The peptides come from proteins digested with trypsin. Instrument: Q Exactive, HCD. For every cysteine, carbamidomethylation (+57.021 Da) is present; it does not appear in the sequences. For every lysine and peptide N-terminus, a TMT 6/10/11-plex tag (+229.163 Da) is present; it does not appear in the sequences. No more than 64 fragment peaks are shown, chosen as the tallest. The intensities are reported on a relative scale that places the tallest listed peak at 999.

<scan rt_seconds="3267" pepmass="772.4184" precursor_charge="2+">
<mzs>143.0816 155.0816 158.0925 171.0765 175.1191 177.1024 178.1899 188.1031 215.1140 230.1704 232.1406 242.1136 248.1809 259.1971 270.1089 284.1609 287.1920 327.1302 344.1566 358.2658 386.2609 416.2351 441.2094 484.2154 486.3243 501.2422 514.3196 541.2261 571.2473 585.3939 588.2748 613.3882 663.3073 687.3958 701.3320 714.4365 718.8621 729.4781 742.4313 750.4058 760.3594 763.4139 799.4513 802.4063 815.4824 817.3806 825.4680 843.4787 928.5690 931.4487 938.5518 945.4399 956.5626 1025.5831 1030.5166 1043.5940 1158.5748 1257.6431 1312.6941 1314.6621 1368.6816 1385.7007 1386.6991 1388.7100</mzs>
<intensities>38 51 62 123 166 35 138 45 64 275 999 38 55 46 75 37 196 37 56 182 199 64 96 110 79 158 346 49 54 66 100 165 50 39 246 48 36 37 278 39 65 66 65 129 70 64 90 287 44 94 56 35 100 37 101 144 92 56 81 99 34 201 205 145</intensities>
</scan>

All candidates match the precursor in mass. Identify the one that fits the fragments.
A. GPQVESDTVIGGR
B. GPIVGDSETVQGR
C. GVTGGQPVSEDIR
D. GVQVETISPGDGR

Pick D, GVQVETISPGDGR. b and y ions that find a matching peak: 5 for A, 5 for B, 5 for C and 18 for D.

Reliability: 0.99
Peak identities: 175.1191 (y1); 232.1406 (y2); 501.2422 (y5); 588.2748 (y6); 802.4063 (y8); 931.4487 (y9); 1030.5166 (y10); 1158.5748 (y11); 1257.6431 (y12); 287.1920 (b1); 386.2609 (b2); 514.3196 (b3); 613.3882 (b4); 742.4313 (b5); 843.4787 (b6); 956.5626 (b7); 1043.5940 (b8); 1312.6941 (b11); 158.0925 (y1-NH3); 215.1140 (y2-NH3); 484.2154 (y5-NH3); 571.2473 (y6-NH3); 825.4680 (b6-H2O); 938.5518 (b7-H2O); 1025.5831 (b8-H2O); 259.1971 (a1); 358.2658 (a2); 486.3243 (a3); 585.3939 (a4); 714.4365 (a5); 815.4824 (a6); 928.5690 (a7); 763.4139 (parent-H2O^2+); 155.0816 (int(PG)); 242.1136 (int(SPG)); 270.1089 (int(PGD)); 327.1302 (int(PGDG)); 230.1704 (cleaved tag)